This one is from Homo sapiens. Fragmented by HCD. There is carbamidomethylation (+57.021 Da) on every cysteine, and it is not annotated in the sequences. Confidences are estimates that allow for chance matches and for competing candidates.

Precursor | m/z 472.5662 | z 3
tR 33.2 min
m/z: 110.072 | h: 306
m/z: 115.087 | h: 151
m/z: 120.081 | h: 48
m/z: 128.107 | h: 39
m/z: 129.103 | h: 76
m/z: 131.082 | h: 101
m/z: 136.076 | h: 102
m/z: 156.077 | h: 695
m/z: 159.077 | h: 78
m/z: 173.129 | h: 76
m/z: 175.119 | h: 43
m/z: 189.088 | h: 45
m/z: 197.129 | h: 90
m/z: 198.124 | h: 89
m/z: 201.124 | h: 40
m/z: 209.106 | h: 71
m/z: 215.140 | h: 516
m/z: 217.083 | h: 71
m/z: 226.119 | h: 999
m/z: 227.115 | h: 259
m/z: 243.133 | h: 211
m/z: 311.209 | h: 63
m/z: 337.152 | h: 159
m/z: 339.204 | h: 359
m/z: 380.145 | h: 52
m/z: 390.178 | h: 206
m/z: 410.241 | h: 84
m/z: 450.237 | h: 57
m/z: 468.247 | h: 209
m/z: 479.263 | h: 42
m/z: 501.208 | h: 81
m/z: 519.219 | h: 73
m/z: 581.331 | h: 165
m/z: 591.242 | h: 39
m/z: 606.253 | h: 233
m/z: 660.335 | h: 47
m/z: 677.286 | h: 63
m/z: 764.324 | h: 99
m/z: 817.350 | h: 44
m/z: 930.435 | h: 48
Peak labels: 156.077 [y1+], 227.115 [y2+], 390.178 [y3+], 519.219 [y4+], 606.253 [y5+], 677.286 [y6+], 764.324 [y7+], 243.133 [b2+], 468.247 [b4+], 581.331 [b5+], 209.106 [y2-H2O+], 501.208 [y4-H2O+], 817.350 [y8-H2O+], 930.435 [y9-H2O+], 450.237 [b4-H2O+], 215.140 [a2+], 131.082 [internal AS-CO], 159.077 [internal AS], 189.088 [internal SE-CO], 198.124 [internal PQ-CO], 217.083 [internal SE], 226.119 [internal PQ], 339.204 [internal PQI], 380.145 [internal SEY], 410.241 [internal PQIA], 110.072 [imm(H)], 136.076 [imm(Y)]
Assignment: LEPQIASASEYAH (very strong, 99%)
Chemical formula: C62H94N16O22 | Calculated mass: 1414.6729 Da | Matched intensity: 85%